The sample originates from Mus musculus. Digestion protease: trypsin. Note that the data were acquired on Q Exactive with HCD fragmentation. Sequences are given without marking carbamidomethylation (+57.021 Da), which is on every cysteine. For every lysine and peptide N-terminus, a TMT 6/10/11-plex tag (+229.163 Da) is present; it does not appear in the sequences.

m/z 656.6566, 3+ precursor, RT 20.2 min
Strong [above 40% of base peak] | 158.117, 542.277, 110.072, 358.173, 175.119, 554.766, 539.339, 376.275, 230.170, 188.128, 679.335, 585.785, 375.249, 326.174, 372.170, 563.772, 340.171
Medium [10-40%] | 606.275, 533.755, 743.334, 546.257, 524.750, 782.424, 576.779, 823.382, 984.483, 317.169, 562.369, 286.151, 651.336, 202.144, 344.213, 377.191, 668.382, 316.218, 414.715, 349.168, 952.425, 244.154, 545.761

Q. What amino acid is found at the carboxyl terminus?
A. The residue is lysine (K).

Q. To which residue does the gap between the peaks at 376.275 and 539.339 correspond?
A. The gap equals 163.064 and corresponds to tyrosine (Y), which has a residue mass of 163.063.

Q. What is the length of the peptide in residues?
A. 12 residues in total.

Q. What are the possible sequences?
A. NM(+15.99)N(+0.98)HIQSDNEYK, highly likely

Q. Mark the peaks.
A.
b3-64: 542.277
imm H: 110.072
y2: 539.339
y1: 376.275
whole tag: 230.170
b4-64: 679.335
b4^2+: 372.170
b3: 606.275
b4: 743.334
y4: 782.424
b6: 984.483
b1: 344.213
y3: 668.382
a1: 316.218

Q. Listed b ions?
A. b1, b3, b4 and b6.

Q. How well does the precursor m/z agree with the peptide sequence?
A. Theoretical m/z = 656.6560, thus error = +1.0 ppm.

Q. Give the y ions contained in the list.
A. y1, y2, y3 and y4.

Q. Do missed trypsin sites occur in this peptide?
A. No missed sites.